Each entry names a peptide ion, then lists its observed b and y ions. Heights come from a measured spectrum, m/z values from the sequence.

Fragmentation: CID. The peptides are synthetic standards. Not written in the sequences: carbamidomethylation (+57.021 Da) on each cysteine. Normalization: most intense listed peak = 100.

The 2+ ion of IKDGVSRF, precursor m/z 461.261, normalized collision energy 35
166.09 2 y1
242.19 19 b2
322.19 2 y2
357.21 11 b3
378.72 10 b7++
404.72 39 y7++
409.22 13 y3
508.29 3 y4
513.30 4 b5
565.31 22 y5
680.34 100 y6
756.44 2 b7
808.43 2 y7

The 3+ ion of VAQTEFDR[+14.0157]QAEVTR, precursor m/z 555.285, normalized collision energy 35
171.11 10 b2
276.17 2 y2
299.17 12 b3
352.19 1 y6++
375.24 12 y3
400.22 6 b4
437.25 12 y7++
481.24 9 b8++
494.76 17 y8++
504.28 26 y4
529.26 12 b5
545.27 12 b9++
568.30 73 y9++
575.31 13 y5
580.79 21 b10++
632.82 31 y10++
645.31 9 b11++
676.33 3 b6
683.34 100 y11++
694.84 3 b12++
703.37 5 y6
745.37 1 b13++
747.37 92 y12++
782.89 51 y13++
791.36 3 b7
961.47 1 b8

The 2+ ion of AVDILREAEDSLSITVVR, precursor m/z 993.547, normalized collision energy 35
286.14 1 b3
373.26 1 y3
399.22 2 b4
474.30 2 y4
512.31 2 b5
587.39 2 y5
600.30 2 b11++
656.84 2 b12++
668.41 6 b6
674.42 5 y6
700.36 2 b13++
737.90 2 y13++
756.90 1 b14++
787.50 5 y7
794.44 4 y14++
797.45 7 b7
807.42 2 b15++
850.98 100 y15++
856.96 5 b16++
868.49 5 b8
874.54 76 y8
906.49 1 b17++
908.49 6 y16++
958.03 3 y17++
997.53 3 b9
1112.56 65 b10
1118.61 5 y10
1189.64 11 y11
1199.59 3 b11
1312.67 5 b12
1318.68 12 y12
1399.71 3 b13
1512.79 3 b14
1613.84 1 b15
1712.91 2 b16
1811.97 5 b17

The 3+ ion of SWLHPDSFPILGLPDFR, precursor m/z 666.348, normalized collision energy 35
267.64 2 y4++
322.19 6 y2
324.18 2 y5++
409.23 7 y7++
514.30 9 y9++
534.27 75 y4
590.79 26 b10++
647.35 100 y5
675.85 16 b12++
704.37 68 y6
732.39 85 b13++
817.46 14 y7
838.43 3 b15++
930.54 2 y8
970.44 6 b8
1180.58 8 b10
1350.68 1 b12

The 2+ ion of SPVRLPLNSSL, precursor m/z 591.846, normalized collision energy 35
219.13 14 y2
284.16 4 b3
306.17 11 y3
325.70 7 b6++
382.24 2 b7++
420.21 15 y4
439.27 11 b8++
440.26 32 b4
482.78 40 b9++
499.80 11 y9++
526.30 100 b10++
533.29 11 y5
548.33 15 y10++
553.35 79 b5
630.35 59 y6
650.40 4 b6
743.43 19 y7
763.48 36 b7
877.53 35 b8
899.53 15 y8
964.56 21 b9
998.60 4 y9
1051.59 11 b10

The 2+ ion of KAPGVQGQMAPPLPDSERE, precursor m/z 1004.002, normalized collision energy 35
453.28 1 b5
520.24 14 y4
638.36 1 b7
732.32 27 y6
766.42 2 b8
845.40 1 y7
897.46 5 b9
904.44 95 y17++
930.48 6 b18++
939.95 18 y18++
942.45 6 y8
968.50 32 b10
1039.51 100 y9
1065.55 1 b11
1110.54 17 y10
1241.58 8 y11
1275.69 12 b13
1369.64 2 y12
1426.66 12 y13
1487.77 8 b15
1554.72 4 y14
1703.84 1 b17
1710.81 1 y16
1807.86 2 y17

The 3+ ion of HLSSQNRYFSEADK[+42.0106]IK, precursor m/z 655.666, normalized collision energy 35
251.15 14 b2
260.20 1 y2
412.21 2 b7++
430.30 7 y3
545.33 1 y4
553.27 2 b5
567.28 4 b9++
571.79 1 y9++
610.79 1 b10++
616.37 3 y5
649.84 9 y10++
675.32 2 b11++
745.41 1 y6
768.35 9 b13++
770.89 1 y12++
814.41 9 y13++
832.44 4 y7
853.40 11 b14++
857.92 100 y14++
909.94 5 b15++
914.47 31 y15++
979.51 1 y8

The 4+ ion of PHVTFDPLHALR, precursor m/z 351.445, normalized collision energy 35
175.12 3 y1
203.80 6 y5+++
218.12 33 b4++
235.12 24 b2
236.15 25 y6+++
248.65 33 y4++
274.49 12 y7+++
288.20 5 y2
291.66 4 b5++
305.20 9 y5++
323.52 26 y8+++
334.19 14 b3
353.72 9 y6++
359.24 16 y3
390.22 4 y10+++
397.70 1 b7++
411.24 100 y7++
435.24 30 b4
435.91 7 y11+++
484.77 93 y8++
496.30 31 y4
535.29 3 y9++
582.30 7 b5
609.38 4 y5
697.33 2 b6
706.44 2 y6

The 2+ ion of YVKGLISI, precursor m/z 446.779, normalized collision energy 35
132.10 9 y1
219.13 61 y2
263.14 33 b2
315.71 3 y6++
332.22 10 y3
381.23 19 b7++
391.23 6 b3
502.32 4 y5
561.34 13 b5
630.42 100 y6
674.42 87 b6
729.49 4 y7
761.46 49 b7

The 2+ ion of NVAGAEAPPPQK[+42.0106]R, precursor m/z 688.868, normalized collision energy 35
285.16 1 b3
342.18 1 b4
345.22 2 y2
382.72 1 y6++
413.21 3 b5
418.24 1 y7++
473.28 1 y3
482.76 2 y8++
518.28 2 y9++
542.26 9 b6
570.34 2 y4
582.31 6 y11++
613.29 31 b7
631.85 3 y12++
667.39 8 y5
710.35 3 b8
764.44 100 y6
807.40 1 b9
835.48 14 y7
964.52 7 y8
1032.51 1 b11
1035.56 2 y9
1092.58 4 y10
1163.62 1 y11
1202.62 3 b12